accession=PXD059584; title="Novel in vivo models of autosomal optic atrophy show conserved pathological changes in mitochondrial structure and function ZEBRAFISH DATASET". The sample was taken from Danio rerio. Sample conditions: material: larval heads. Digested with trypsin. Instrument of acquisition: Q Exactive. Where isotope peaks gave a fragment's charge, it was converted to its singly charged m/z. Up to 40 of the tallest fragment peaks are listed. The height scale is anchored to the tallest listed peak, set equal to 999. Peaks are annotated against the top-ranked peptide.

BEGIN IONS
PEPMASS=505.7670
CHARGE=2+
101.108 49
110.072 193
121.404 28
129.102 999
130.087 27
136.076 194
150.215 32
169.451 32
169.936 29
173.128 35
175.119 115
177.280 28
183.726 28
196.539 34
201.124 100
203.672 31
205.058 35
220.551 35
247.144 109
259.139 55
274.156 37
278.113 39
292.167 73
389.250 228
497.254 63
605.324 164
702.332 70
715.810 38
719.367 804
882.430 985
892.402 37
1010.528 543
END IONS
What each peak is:
ion	m/z
a1	101.108
Imm-Y	136.076
y1	175.119
y2-NH3	259.139
b2-H2O	274.156
int. YN	278.113
b2	292.167
y3	389.250
precursor-NH3(2+)	497.254
y5	605.324
y6	719.367
y7	882.430
precursor	1010.528
Proposed peptide: KYNTDLTR, probability 99%
Mods: none; Precursor error: +0.2 ppm; Intensity explained: 64%; Bond coverage: 5 of 7; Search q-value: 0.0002; Measured neutral mass: 1009.519 Da; Residues the ladder does not order: T4-D5, L6-T7